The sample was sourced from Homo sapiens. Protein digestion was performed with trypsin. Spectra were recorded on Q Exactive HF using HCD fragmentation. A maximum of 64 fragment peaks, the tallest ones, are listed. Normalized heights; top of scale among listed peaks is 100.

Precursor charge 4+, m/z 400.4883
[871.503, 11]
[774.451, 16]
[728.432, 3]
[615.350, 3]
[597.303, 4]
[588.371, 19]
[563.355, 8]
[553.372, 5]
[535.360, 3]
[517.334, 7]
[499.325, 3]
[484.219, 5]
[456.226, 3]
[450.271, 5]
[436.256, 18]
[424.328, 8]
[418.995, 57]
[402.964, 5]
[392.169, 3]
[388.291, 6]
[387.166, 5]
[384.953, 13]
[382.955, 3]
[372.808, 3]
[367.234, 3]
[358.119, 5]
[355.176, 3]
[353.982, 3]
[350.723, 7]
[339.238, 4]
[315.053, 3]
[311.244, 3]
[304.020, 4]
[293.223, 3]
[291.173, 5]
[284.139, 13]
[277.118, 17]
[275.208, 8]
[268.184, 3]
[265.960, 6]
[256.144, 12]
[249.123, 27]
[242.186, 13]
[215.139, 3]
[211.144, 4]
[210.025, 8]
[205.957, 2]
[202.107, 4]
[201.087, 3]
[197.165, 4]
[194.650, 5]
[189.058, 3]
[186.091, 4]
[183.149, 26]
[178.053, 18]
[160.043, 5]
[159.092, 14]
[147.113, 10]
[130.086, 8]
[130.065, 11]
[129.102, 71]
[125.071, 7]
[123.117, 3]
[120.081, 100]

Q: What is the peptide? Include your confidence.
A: {"FELKPIPWAELKK": 0.99}

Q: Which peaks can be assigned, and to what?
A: imm(F) (120.081) | y1-H2O+ (129.102) | a2+ (249.123) | int. PI-CO (183.149) | y5+ (588.371) | y7++ (436.256) | b2+ (277.118) | y6+ (774.451) | imm(W) (159.092) | int. LK (242.186) | int. PW (284.139) | int. PW-CO (256.144) | y7+ (871.503) | y1+ (147.113) | y1-NH3+ (130.086) | y2+ (275.208) | y4+ (517.334) | y3+ (388.291) | int. PWAE (484.219) | int. WAE (387.166) | y3++ (194.650) | y7+++ (291.173) | int. PI (211.144) | int. LKP (339.238) | int. PWAEL (597.303) | int. PWA (355.176) | int. AE (201.087) | b5+ (615.350) | y4-H2O+ (499.325) | b6+ (728.432)

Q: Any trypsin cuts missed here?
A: 1, located after K12.

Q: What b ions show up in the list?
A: b2, b5 and b6.

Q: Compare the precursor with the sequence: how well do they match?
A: Using the theoretical m/z of 400.4881, one obtains an error of +0.6 ppm.

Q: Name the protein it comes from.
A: NACHT, LRR and PYD domains-containing protein 9 (NLRP9, Q7RTR0), residues 37 to 49.